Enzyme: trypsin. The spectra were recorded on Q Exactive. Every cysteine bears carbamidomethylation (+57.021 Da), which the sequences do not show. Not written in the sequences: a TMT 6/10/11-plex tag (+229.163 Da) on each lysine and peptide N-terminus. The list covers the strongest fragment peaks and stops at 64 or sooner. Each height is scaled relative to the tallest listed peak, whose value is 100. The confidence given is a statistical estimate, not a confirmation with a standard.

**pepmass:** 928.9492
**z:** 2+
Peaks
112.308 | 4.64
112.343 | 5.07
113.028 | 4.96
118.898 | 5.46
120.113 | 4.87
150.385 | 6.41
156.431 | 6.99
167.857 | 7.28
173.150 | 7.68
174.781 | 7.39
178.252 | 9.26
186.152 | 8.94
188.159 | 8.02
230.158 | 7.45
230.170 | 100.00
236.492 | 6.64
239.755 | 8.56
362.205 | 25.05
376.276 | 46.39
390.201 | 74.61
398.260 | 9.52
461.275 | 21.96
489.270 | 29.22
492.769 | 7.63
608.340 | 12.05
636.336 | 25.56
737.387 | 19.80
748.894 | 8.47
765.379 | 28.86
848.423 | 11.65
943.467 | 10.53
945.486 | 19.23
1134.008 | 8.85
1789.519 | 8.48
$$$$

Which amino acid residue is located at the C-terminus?
Lysine, written K.

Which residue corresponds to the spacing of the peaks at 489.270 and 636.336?
Gap: 147.066 | Match: phenylalanine (F) | Residue mass: 147.068

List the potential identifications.
1. CVFEM(ox)PNENDK (confidence 0.99)

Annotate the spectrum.
230.170 -> whole tag, 362.205 -> a(1), 376.276 -> y(1), 390.201 -> b(1), 461.275 -> a(2), 489.270 -> b(2), 608.340 -> a(3), 636.336 -> b(3), 737.387 -> a(4), 765.379 -> b(4), 848.423 -> y(5), 945.486 -> y(6)

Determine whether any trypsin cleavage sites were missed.
No site was missed.